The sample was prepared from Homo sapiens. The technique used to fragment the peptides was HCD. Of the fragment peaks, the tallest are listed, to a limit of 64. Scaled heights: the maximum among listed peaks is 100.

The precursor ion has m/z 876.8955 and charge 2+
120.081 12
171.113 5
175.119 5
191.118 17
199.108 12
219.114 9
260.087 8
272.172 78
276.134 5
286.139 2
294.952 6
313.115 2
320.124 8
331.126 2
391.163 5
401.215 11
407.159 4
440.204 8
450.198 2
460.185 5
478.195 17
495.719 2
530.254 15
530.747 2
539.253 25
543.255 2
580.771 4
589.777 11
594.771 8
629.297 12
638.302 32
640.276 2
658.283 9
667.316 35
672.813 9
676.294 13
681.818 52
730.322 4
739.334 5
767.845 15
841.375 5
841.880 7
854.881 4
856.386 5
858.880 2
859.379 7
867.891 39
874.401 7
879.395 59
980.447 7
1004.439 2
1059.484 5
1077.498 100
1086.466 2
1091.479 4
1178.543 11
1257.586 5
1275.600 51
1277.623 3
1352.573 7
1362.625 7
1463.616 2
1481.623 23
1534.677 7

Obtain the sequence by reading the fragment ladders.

Precursor record: m/z 876.8955 | charge 2+ | neutral mass 1751.776 Da.

Stepping through the y ions from the C-terminus, beginning from water plus a proton (19.018):
y1 175.119: +156.101 = R
y2 272.172: +97.053 = P
y3 401.215: +129.043 = E
y4 530.254: +129.039 = E
y5 667.316: +137.062 = H
y7 879.395: +212.079 = perhaps D + P (order unknown)
y8 980.447: +101.052 = T
y9 1077.498: +97.051 = P
y10 1178.543: +101.045 = T
y11 1275.600: +97.057 = P
y12 1362.625: +87.025 = S
y14 1534.677: +172.052 = perhaps D + G (order unknown)
Step from the final y ion to the whole peptide (MH+): 218.11 = perhaps A + F (order unknown)

Take a proton (1.007) as the start and read the b series from the N-terminus:
b2 219.114: +218.107 = perhaps A + F (order unknown)
b3 276.134: +57.020 = G
b4 391.163: +115.029 = D
b5 478.195: +87.032 = S
b7 676.294: +198.099 = perhaps P + T (order unknown)
b9 874.401: +198.107 = perhaps P + T (order unknown)
b11 1086.466: +212.065 = perhaps D + P (order unknown)
b13 1352.573: +266.107 = perhaps E + H (order unknown)
b14 1481.623: +129.050 = E
Final b -> MH+ less water: 253.15 = perhaps P + R (order unknown)

Partial sequence: [218.107 Da]GDSPTPT[212.065 Da]HEEPR.

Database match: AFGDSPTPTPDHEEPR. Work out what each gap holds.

The gap of 218.107 is AF, calculated 218.106.
The gap of 212.065 is PD, calculated 212.080.
Calculated mass 1751.775 Da; observed 1751.776 Da.

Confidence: 0.99
Identified fragments: 1077.498 (y9) | 272.172 (y2) | 879.395 (y7) | 681.818 (y12^2) | 1275.600 (y11) | 867.891 (precursor-H2O^2) | 667.316 (y5) | 638.302 (y11^2) | 539.253 (y9^2) | 1481.623 (b14) | 478.195 (b5) | 191.118 (a2) | 767.845 (y14^2) | 530.254 (y4) | 676.294 (b7) | 629.297 (y11-H2O^2) | 120.081 (Imm-F) | 199.108 (PT internal) | 401.215 (y3) | 1178.543 (y10) | 589.777 (y10^2) | 658.283 (b7-H2O) | 672.813 (y12-H2O^2) | 219.114 (b2) | 260.087 (GDS internal) | 320.124 (FGD internal) | 874.401 (b9) | 1362.625 (y12) | 1352.573 (b13) | 980.447 (y8) | 841.880 (y15^2+i) | 1534.677 (y14) | 739.334 (y13^2) | 460.185 (b5-H2O) | 856.386 (b9-H2O) | 841.375 (y15^2) | 175.119 (y1) | 1059.484 (y9-H2O) | 171.113 (PT-CO internal) | 276.134 (b3) | 1257.586 (y11-H2O) | 391.163 (b4) | 407.159 (FGDS internal) | 580.771 (y10-H2O^2) | 730.322 (y13-H2O^2) | 1463.616 (b14-H2O) | 1086.466 (b11) | 286.139 (SPT internal) | 450.198 (a5) | 530.747 (y9-NH3^2)